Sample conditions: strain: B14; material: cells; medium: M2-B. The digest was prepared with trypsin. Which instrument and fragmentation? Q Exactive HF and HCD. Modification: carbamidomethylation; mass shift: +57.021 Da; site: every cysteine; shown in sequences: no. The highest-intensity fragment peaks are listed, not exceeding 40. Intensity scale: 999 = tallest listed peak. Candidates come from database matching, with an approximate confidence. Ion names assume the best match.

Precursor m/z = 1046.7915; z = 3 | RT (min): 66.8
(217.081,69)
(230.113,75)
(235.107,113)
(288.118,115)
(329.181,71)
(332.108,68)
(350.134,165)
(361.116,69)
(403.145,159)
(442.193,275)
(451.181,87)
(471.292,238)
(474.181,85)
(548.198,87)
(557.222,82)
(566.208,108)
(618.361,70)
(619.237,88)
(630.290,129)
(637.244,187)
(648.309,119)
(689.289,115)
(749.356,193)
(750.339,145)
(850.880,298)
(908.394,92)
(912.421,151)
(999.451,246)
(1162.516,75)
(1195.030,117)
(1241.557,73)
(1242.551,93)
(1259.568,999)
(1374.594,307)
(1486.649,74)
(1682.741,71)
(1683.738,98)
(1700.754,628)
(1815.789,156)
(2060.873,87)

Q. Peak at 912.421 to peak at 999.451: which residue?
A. The gap comes to 87.030. The residue that fits is serine (S), residue mass 87.032.

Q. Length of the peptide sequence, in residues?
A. Residue count: 28.

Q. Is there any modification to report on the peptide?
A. No, nothing to report.

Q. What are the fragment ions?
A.
| m/z | ion |
|---|---|
| 648.31 | y5 |
| 749.36 | y6 |
| 912.42 | y7 |
| 999.45 | y8 |
| 1162.52 | y9 |
| 1259.57 | y10 |
| 630.29 | y10^2 |
| 1374.59 | y11 |
| 1700.75 | y14 |
| 850.88 | y14^2 |
| 1815.79 | y15 |
| 2060.87 | y17 |
| 1195.03 | y21^2 |
| 235.11 | b2 |
| 350.13 | b3 |
| 451.18 | b4 |
| 566.21 | b5 |
| 637.24 | b6 |
| 908.39 | b9 |
| 1241.56 | y10-18 |
| 1242.55 | y10-17 |
| 1682.74 | y14-18 |
| 1683.74 | y14-17 |
| 548.20 | b5-18 |
| 619.24 | b6-18 |
| 217.08 | internal-DT |
| 230.11 | internal-TQ |
| 288.12 | internal-ADT |
| 329.18 | internal-SAAV |
| 332.11 | internal-DTD |
| 361.12 | internal-NMD |
| 403.15 | internal-ADTD |
| 442.19 | internal-DPTQ |

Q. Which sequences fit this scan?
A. YADTDAISAAVNMDPTQDPYSYTSNYHK (confidence 99%)

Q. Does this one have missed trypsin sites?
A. Zero.